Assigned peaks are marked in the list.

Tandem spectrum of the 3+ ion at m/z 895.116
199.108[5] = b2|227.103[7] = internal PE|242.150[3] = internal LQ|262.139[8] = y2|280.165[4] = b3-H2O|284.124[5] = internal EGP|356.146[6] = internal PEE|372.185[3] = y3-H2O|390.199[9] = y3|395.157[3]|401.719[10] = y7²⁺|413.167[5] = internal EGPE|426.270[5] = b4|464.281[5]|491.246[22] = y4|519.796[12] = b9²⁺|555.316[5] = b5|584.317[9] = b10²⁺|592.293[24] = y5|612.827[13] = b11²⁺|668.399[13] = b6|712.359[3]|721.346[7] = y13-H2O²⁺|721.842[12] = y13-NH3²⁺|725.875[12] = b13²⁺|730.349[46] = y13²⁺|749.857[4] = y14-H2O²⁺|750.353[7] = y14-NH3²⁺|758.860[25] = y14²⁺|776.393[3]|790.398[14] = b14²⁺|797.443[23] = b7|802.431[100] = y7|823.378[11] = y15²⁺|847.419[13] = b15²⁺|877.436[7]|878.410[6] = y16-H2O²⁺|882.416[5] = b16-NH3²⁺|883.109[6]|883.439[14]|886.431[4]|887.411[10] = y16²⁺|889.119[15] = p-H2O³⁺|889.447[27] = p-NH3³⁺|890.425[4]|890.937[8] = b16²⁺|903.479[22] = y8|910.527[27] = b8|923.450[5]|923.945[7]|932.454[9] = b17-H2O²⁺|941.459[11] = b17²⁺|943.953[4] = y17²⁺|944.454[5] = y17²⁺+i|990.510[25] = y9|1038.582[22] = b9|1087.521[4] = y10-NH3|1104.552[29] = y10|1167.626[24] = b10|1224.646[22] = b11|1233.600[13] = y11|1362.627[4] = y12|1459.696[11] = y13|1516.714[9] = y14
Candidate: PTVKELELQEGPEENSTPLTTQDK (firm, 99%)
Explained intensity: 92%
Bond coverage: 19 of 23

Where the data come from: Experimental condition: run type: standard. For these spectra the fragmentation method was HCD. The peptides are synthetic standards.